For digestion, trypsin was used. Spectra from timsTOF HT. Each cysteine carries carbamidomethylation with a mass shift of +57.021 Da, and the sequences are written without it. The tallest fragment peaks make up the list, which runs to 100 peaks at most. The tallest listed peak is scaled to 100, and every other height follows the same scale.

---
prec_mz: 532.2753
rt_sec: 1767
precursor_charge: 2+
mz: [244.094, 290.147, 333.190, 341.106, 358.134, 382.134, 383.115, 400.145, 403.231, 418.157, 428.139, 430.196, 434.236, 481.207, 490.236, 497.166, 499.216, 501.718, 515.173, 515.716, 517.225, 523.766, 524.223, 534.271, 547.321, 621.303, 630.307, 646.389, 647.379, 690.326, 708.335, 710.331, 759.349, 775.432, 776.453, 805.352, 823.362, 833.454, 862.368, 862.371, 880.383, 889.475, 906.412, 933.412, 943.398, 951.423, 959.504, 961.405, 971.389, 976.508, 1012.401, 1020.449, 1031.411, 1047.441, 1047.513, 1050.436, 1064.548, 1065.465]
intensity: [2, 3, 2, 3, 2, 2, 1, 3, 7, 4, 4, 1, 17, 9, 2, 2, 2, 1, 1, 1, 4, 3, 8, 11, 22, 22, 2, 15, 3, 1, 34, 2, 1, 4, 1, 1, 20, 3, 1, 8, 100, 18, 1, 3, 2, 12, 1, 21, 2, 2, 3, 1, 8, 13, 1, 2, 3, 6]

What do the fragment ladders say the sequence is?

The precursor ion (m/z 532.2753, charge 2+) has a neutral mass of 1062.536 Da.

y ions read from the C-terminal end; the starting point is water plus a proton (19.018):
y? 333.190: +314.172 = a gap, perhaps K + W
y? 434.236: +101.046 = T
y? 547.321: +113.085 = L/I
y? 646.389: +99.068 = V
y? 775.432: +129.043 = E
y? 889.475: +114.043 = tentatively N, or G + G
y? 976.508: +87.033 = S
From the final y ion to the full peptide (MH+): 87.04 = S

b ions read from the N-terminal end; the starting point is a proton (1.007):
b? 418.157: +417.150 = a stretch that the mass alone does not identify
b? 517.225: +99.068 = V
b? 630.307: +113.082 = L/I

These singly charged ions give only part of the sequence: SS(114.043 Da)EVLT(314.172 Da). Read L as L or I.

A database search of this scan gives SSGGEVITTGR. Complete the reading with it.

- GG: calculated 114.043, observed 114.043
- TGR: calculated 314.170, observed 314.172
The whole peptide comes to 1062.531 Da, against 1062.536 measured.

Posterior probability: 0.99
Matched peaks:
y5: 547.321
y9: 889.475
y4: 434.236
y6: 646.389
y7: 775.432
b6: 517.225
b5: 418.157
b5-H2O: 400.145
b6-H2O: 499.216
y3: 333.190
y10: 976.508
int. GGE: 244.094
b7: 630.307